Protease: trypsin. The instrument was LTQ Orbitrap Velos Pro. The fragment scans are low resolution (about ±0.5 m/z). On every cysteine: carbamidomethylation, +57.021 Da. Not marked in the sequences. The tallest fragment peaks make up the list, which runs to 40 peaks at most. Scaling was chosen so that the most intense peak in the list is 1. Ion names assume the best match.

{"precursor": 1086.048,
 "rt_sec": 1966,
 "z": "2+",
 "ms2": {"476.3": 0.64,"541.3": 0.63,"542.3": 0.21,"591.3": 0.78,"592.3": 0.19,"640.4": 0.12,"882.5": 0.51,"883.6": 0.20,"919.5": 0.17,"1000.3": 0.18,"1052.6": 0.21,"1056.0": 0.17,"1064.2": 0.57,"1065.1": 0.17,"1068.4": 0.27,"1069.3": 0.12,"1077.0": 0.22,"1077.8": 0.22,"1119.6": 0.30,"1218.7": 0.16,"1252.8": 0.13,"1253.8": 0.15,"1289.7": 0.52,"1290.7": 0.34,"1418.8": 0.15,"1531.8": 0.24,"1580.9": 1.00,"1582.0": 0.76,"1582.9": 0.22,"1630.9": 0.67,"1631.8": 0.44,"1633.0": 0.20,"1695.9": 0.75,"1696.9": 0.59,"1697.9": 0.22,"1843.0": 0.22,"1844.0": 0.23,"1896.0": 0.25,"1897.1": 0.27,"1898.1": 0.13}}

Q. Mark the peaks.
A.
m/z 476.3: y4
m/z 591.3: y5
m/z 919.5: y8
m/z 1119.6: y10
m/z 1218.7: y11
m/z 1289.7: y12
m/z 1418.8: y13
m/z 1531.8: y14
m/z 1630.9: y15
m/z 1843.0: y17
m/z 1000.3: y18²⁺
m/z 541.3: b5
m/z 640.4: b6
m/z 882.5: b8
m/z 1052.6: b10
m/z 1252.8: b12
m/z 1580.9: b15
m/z 1695.9: b16
m/z 1896.0: b18
m/z 1077.0: precursor-H2O²⁺
m/z 542.3: b5+i
m/z 592.3: y5+i
m/z 883.6: b8+i
m/z 1290.7: y12+i
m/z 1582.0: b15+i
m/z 1631.8: y15+i
m/z 1696.9: b16+i
m/z 1844.0: y17+i
m/z 1897.1: b18+i

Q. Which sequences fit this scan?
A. ATRPDVLEAVTVNVDDAETR
Estimated confidence: 0.99

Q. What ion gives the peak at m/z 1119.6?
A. The peak at m/z 1119.6 is the ion y10, which here means the last 10 residues (TVNVDDAETR), charge 1+.

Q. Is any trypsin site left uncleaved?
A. No.